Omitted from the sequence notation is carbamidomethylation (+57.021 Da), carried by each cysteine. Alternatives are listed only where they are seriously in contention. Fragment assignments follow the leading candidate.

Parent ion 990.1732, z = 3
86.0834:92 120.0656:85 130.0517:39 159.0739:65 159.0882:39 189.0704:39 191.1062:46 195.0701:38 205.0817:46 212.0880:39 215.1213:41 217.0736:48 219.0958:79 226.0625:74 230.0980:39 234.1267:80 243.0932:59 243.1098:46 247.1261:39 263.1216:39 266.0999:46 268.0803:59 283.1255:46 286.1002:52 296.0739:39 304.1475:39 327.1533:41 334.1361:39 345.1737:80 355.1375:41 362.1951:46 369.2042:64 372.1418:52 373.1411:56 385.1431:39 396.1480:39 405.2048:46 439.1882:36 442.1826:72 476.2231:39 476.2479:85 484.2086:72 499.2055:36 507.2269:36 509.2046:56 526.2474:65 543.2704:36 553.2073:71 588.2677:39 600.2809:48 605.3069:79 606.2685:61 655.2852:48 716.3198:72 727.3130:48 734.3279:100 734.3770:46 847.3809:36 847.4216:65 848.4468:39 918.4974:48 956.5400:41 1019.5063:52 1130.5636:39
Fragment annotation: 476.2479: y4; 734.3279: y6; 847.4216: y7; 1019.5063: y9; 345.1737: y3-NH3; 588.2677: y5-NH3; 716.3198: y6-H2O; 600.2809: b6-NH3
Shortlist:
1. AFINGNTGVVFGEWSEIQTAIEENQSK	low

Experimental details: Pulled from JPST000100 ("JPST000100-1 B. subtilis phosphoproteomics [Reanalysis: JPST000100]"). The sample was prepared from Bacillus subtilis. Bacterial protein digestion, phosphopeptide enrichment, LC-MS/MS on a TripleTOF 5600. Peptides were generated by digestion with trypsin. Analysis was carried out on TripleTOF 5600.